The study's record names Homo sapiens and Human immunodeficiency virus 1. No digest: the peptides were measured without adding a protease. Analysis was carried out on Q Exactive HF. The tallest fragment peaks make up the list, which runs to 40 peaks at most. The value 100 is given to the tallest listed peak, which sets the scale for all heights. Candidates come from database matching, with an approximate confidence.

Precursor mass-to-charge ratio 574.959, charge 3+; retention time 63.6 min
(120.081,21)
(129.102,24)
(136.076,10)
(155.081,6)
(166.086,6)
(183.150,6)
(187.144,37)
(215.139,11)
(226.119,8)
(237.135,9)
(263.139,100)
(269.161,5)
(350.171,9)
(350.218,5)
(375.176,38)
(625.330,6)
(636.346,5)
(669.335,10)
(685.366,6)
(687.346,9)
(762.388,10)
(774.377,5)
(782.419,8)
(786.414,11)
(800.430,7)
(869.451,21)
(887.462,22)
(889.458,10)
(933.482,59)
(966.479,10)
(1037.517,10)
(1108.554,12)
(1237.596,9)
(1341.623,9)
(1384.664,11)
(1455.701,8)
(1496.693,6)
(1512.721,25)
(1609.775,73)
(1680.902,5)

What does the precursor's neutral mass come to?
1721.855 Da = 3 × (m/z − 1.00728).

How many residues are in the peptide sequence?
Peptide length = 16 residues.

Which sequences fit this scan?
LPGAFEAAGFHLNEHL
How sure: very strong, 99%
Alternatives: none found

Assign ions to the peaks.
120.081 imm(F), 183.150 a2, 226.119 internal PGA, 269.161 y2, 625.330 y5, 762.388 y6, 966.479 y8, 1037.517 y9, 1108.554 y10, 1237.596 y11, 1384.664 y12, 1455.701 y13, 1512.721 y14, 1609.775 y15

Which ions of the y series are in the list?
y2, y5, y6, y8, y9, y10, y11, y12, y13, y14 and y15.